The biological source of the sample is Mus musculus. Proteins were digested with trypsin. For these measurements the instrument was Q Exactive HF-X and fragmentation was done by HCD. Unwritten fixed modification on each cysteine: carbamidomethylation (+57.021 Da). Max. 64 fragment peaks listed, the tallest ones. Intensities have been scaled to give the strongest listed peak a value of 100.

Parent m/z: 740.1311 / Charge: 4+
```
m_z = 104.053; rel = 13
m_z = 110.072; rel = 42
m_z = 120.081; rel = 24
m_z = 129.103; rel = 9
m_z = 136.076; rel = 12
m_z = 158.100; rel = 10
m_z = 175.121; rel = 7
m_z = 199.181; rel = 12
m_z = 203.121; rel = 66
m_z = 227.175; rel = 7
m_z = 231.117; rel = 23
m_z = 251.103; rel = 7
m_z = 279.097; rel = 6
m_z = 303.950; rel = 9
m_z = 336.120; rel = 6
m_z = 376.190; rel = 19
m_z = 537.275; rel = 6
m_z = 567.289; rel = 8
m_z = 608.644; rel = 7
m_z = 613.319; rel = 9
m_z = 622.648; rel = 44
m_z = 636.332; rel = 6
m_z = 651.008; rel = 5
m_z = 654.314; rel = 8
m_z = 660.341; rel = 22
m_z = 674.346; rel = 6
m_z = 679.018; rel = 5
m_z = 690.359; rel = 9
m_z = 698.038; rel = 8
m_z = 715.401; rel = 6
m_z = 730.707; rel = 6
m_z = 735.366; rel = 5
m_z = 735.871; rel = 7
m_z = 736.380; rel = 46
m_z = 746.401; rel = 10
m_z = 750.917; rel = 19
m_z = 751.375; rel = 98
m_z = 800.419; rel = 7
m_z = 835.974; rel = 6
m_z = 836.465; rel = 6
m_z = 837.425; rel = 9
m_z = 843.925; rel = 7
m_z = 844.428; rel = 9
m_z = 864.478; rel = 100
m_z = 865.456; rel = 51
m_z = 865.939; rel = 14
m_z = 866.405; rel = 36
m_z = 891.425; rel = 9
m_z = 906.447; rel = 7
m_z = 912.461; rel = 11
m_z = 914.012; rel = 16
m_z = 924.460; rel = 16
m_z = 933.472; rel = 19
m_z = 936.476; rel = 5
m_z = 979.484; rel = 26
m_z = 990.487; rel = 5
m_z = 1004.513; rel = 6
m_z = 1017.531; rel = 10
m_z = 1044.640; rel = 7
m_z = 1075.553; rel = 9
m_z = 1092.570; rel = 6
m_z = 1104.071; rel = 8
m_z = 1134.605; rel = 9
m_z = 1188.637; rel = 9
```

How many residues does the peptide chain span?
26 residues.

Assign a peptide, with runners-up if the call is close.
IRADAYFSPIHSQLEHLLDPSSFTGR
Probability: 99%

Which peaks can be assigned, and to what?
y1	175.12
y5	567.29
y6	654.31
y7	751.38
y7^2	376.19
y8	866.41
y9	979.48
y10	1092.57
y13^2	736.38
y15^2	843.93
y16^2	912.46
y16^3	608.64
y18^2	1017.53
b6	690.36
b7	837.43
b8	924.46
b10	1134.61
b11^2	636.33
b14^2	800.42
b16^2	933.47
b16^3	622.65
b17^3	660.34
b18^3	698.04
b19^2	1104.07
y10-17	1075.55
b8-18	906.45
b13-17^2	735.37
p-17^4	735.87
LL-28 internal	199.18
LL internal	227.18
Imm-H	110.07
Imm-F	120.08
Imm-Y	136.08
y15^2+i	844.43

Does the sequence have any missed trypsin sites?
1, after R2.

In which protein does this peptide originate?
Adenylosuccinate lyase (Adsl, P54822), residues 427 to 452.

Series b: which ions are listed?
b6, b7, b8, b10, b11, b14, b16, b17, b18 and b19.

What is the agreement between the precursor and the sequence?
Theoretical m/z 740.1281; mass error +4.1 ppm.